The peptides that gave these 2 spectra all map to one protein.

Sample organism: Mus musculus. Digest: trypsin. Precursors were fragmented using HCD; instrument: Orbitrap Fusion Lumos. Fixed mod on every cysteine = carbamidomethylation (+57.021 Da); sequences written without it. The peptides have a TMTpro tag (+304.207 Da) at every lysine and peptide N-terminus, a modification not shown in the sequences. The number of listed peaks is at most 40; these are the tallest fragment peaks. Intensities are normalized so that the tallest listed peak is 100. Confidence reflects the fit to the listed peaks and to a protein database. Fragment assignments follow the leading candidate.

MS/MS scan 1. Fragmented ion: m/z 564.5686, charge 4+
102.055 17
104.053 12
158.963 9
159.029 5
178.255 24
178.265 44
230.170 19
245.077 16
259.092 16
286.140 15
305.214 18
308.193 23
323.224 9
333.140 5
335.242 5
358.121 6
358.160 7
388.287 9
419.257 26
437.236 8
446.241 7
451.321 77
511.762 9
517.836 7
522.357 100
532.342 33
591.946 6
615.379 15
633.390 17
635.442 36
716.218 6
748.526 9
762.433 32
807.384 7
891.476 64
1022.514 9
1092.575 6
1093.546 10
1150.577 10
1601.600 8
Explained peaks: {"y(2)": 522.36, "y(1)": 451.32, "b(5)": 891.48, "y(3)": 635.44, "b(2)": 532.34, "b(4)": 762.43, "b(1)": 419.26, "tag ion": 305.21, "b(3)": 633.39, "Imm-E": 102.06, "internal DE": 245.08, "internal EE": 259.09, "internal GLD": 286.14, "b(3)-H2O": 615.38, "Imm-M": 104.05, "b(7)": 1093.55, "b(8)": 1150.58, "b(6)": 1022.51, "y(4)": 748.53, "internal LDE": 358.16}
Peptide: NLTEEMAGLDEIIAK, probability 0.99

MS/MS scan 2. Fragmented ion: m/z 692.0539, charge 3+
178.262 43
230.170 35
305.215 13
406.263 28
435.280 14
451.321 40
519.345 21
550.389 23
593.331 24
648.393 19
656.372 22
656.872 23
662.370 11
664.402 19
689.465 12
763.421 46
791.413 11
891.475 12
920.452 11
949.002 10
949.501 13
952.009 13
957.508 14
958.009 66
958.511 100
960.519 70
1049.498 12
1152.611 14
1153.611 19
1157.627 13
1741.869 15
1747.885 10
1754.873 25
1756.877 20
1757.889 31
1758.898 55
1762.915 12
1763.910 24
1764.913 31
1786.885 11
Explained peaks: {"b(4)": 763.42, "y(1)": 451.32, "b(1)": 406.26, "y(2)": 550.39, "y(8)++ isotope": 656.87, "y(8)++": 656.37, "b(2)": 519.35, "b(3)": 648.39, "y(4)++": 435.28, "tag ion": 305.22, "b(5)": 891.48, "y(3)-NH3": 689.47}
Peptide: TLEDQANEYRVK, probability 0.99

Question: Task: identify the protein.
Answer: Myosin-6 (Myh6, Q02566).